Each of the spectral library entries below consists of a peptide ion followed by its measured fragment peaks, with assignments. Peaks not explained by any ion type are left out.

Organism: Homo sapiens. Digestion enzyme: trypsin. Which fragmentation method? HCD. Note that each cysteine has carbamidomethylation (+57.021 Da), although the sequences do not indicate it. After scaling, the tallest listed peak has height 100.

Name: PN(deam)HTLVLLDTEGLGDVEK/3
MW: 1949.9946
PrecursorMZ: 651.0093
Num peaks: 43
102.056 21 imm(E)
129.103 19 y1-H2O
130.087 12 y1-NH3
147.114 22 y1
199.073 10 int(DT-H2O)
201.124 7 int(LD-CO)
203.104 10 int(TE-CO)
217.083 13 int(DT)
229.119 14 int(LD)
231.100 12 int(TE)
258.146 13 y2-H2O
276.157 17 y2
332.179 15 b6^2
342.204 9 int(LLD)
350.147 16 b3
375.226 25 y3
388.720 18 b7^2
433.185 7 b4-H2O
451.195 9 b4
490.252 8 y4
502.777 18 b9^2
544.295 10 b10-H2O^2
546.271 20 b5-H2O
547.275 62 y5
564.281 20 b5
635.355 10 a6
645.338 22 p-NH3^3
660.359 16 y6
663.350 66 b6
717.382 100 y7
748.441 8 a7
758.421 20 b7-H2O
776.435 56 b7
828.416 15 y8-H2O
846.426 31 y8
889.518 17 b8
947.473 29 y9
1004.547 22 b9
1044.491 12 y10-H2O
1062.500 42 y10
1087.588 9 b10-H2O
1175.589 11 y11
1291.655 7 b12
Assignment confidence: near certain

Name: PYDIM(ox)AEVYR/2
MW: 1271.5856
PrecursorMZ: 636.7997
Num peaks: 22
136.076 8 imm(Y)
175.119 11 y1
233.128 100 a2
251.102 2 int(YD-CO)
261.123 40 b2
279.097 3 int(YD)
321.157 3 y2-NH3
338.182 13 y2
376.151 74 b3
437.249 11 y3
461.240 13 a4
489.234 18 b4
566.292 12 y4
604.802 9 p-CH4SO^2
720.365 20 y6-CH4SO
784.367 39 y6
833.447 16 y7-CH4SO
836.350 3 b7
897.443 19 y7
948.480 32 y8-CH4SO
1012.474 63 y8
1175.545 17 y9
Assignment confidence: near certain

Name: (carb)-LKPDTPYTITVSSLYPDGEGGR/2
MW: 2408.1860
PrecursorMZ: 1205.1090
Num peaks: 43
129.102 83 a1
136.075 4 imm(Y)
175.119 8 y1
213.087 14 int(PD)
226.155 4 int(KP)
233.128 5 int(PY-CO)
261.123 5 int(PY)
268.165 12 b2-NH3
285.192 6 b2
289.161 19 y3
296.123 8 int(PDT-H2O)
314.134 33 int(PDT)
341.181 5 int(KPD)
344.159 11 int(TPY-H2O)
362.170 12 int(TPY)
382.244 4 b3
442.228 13 int(KPDT)
475.225 100 y5
497.270 6 b4
574.249 8 int(PDTPY)
576.301 4 int(PYTIT)
580.308 4 b5-H2O
598.318 11 b5
670.277 7 y7-NH3
675.297 7 int(PDTPYT)
687.304 55 y7
850.367 23 y8
963.450 8 y9
1050.482 14 y10
1063.007 4 y20^2
1063.506 6 y20^2+i
1118.547 6 y21-NH3^2
1127.053 11 y21^2
1127.554 17 y21^2+i
1137.514 46 y11
1196.588 5 p-NH3^2
1236.582 20 y12
1337.630 55 y13
1450.715 22 y14
1551.762 20 y15
1714.822 9 y16
1811.876 45 y17
1912.923 9 y18
Assignment confidence: near certain

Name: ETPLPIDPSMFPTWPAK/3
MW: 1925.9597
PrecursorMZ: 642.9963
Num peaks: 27
147.113 33 y1
159.092 27 imm(W)
201.123 8 y2-NH3
203.103 16 a2
213.087 20 b2-H2O
218.151 12 y2
231.098 11 b2
282.109 8 int(DPS-H2O)
300.119 5 int(DPS)
310.141 29 b3-H2O
315.203 90 y3
316.132 9 int(PSM)
326.171 100 int(PID)
367.176 10 int(PTW-H2O)
385.188 5 int(PTW)
423.225 13 b4-H2O
441.239 5 b4
501.283 25 y4
510.258 10 int(PIDPS)
536.310 29 int(PLPID)
602.329 15 y5
699.384 86 y6
846.452 29 y7
932.473 5 b9-H2O
977.489 11 y8
1064.517 9 y9
1161.570 16 y10
Assignment confidence: near certain